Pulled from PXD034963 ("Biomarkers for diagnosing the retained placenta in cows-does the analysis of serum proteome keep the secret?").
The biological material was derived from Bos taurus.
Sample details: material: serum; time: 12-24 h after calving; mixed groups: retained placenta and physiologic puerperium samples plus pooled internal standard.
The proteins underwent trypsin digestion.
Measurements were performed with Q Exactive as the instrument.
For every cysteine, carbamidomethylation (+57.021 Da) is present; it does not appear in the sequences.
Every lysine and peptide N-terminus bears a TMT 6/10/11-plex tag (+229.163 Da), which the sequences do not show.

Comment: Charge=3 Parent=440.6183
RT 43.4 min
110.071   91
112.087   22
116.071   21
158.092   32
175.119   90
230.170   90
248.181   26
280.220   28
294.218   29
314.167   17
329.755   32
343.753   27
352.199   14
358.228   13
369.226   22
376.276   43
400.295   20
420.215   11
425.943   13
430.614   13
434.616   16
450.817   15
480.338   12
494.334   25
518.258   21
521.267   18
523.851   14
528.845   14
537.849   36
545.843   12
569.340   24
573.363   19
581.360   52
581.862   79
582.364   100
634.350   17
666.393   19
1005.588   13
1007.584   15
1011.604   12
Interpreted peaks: y1 +R at 175.119; y4 +SSA at 420.215; y5 +T at 521.267; y6 +L at 634.350; b1²⁺ +K at 294.218; b2²⁺ +V at 343.753; b3²⁺ +L at 400.295; b4²⁺ +T at 450.817; b5²⁺ +S at 494.334; b6²⁺ +S at 537.849; b7²⁺ +A at 573.363; y1-NH3 at 158.092; b6-H2O²⁺ at 528.845; precursor-H2O³⁺ at 434.616; imm(R-NH3) at 112.087; intact tag at 230.170
Top hit: KVLTSSAR, probability 0.99
Formula: C52[13C]8H108N14[15N]2O16 | Monoisotopic mass: 1318.8338 Da | Source protein: Albumin (ALB, A0A140T897) | Protein's organism: Bos taurus | Observed mass: 1318.833 Da